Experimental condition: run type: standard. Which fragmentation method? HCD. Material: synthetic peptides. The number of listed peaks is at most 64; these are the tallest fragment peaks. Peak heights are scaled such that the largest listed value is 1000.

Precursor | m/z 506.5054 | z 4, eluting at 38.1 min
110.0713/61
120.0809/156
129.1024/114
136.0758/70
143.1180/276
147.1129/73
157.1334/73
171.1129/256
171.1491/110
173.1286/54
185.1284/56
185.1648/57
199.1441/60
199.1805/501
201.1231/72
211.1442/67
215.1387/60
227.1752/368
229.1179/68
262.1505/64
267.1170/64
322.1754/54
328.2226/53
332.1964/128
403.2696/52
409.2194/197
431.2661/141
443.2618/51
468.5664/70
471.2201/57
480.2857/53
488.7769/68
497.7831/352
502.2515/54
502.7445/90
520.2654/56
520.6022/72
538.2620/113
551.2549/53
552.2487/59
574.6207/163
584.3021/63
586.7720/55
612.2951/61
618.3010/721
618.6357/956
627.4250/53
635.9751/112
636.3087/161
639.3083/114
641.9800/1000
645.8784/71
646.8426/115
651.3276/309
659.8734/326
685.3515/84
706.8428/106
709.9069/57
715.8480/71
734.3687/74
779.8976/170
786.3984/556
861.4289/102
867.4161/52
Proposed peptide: VAMYKEPSLHDLTEFSR
Confidence: very strong, 99%
Modifications: none | Calculated monoisotopic mass: 2021.9881 Da | Mass error: +2.2 ppm | Matched intensity: 57% | Backbone bonds with an ion: 13 of 16 | Precursor neutral mass: 2021.992 Da
Peak assignments: 262.1505 (y2 +SR) | 409.2194 (y3 +F) | 538.2620 (y4 +E) | 639.3083 (y5 +T) | 867.4161 (y7 +DL) | 502.7445 (y8(2+) +H) | 651.3276 (y11(2+) +PSL) | 715.8480 (y12(2+) +E) | 779.8976 (y13(2+) +K) | 520.2654 (y13(3+)) | 861.4289 (y14(2+) +Y) | 574.6207 (y14(3+)) | 618.3010 (y15(3+) +M) | 641.9800 (y16(3+) +A) | 171.1129 (b2 +VA) | 636.3087 (b11(2+)) | 706.8428 (y12-H2O(2+)) | 143.1180 (a2) | 502.2515 (prec-NH3(4+)) | 173.1286 (internal-SL-CO) | 201.1231 (internal-SL) | 215.1387 (internal-LT) | 229.1179 (internal-DL) | 552.2487 (internal-MYKE) | 110.0713 (Imm-H) | 120.0809 (Imm-F) | 136.0758 (Imm-Y) | 520.6022 (y13(3+) 13C) | 618.6357 (y15(3+) 13C)